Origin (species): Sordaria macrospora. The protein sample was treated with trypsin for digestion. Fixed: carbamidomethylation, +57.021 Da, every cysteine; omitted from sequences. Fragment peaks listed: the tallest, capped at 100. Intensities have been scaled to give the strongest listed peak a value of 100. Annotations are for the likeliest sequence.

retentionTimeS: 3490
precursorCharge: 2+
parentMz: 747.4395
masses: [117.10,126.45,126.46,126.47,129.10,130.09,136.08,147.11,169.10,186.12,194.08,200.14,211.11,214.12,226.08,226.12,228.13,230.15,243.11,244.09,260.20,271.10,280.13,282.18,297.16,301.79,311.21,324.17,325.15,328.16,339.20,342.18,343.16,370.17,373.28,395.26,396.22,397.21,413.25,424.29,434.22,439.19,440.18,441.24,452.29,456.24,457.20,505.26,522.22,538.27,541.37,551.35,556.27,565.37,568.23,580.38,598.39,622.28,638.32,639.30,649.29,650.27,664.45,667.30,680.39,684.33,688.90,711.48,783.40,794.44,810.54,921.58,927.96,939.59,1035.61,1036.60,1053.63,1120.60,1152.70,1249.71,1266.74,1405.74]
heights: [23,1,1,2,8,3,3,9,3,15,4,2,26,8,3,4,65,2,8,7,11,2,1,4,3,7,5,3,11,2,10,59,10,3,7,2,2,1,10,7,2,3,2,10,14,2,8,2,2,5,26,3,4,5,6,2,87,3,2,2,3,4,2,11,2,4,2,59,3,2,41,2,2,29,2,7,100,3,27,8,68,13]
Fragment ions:
y10+	1053.63
y6+	598.39
y12+	1266.74
b2+	228.13
y7+	711.48
b3+	342.18
y8+	810.54
y9+	939.59
y11+	1152.70
b2-NH3+	211.11
y5+	541.37
int(NV-CO)	186.12
b3-NH3+	325.15
b6-NH3+	667.30
y2+	260.20
b4+	441.24
a4+	413.25
int(VNE)	343.16
int(IGPA)	339.20
y1+	147.11
int(QN)	243.11
y12-NH3+	1249.71
int(NV)	214.12
y1-H2O+	129.10
int(NVNE)	457.20
int(NE)	244.09
y3+	373.28
y10-NH3+	1036.60
b5-NH3+	538.27
int(PAL)	282.18
b6+	684.33
int(GPA)	226.12
int(NE-H2O)	226.08
b3-H2O+	324.17
int(PA)	169.10
y1-NH3+	130.09
b7+	783.40
y10-H2O+	1035.61
int(NVN)	328.16
y9-H2O+	921.58
y13-H2O++	688.90
a2+	200.14
Peptide matches:
  VQNVNEVIGPALIK (0.99)
Calculated monoisotopic mass: 1492.8613 Da; Error: +2.1 ppm; Cleavages seen: 11 of 13; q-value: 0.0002; Protein match: Enolase (SMACR_00379, A0A8S8ZQ61); Taxon: Sordaria macrospora; Measured neutral mass: 1492.864 Da; Peptide ends: one end was not made by the enzyme; Stretches of unproven order: V1-Q2, P10-A11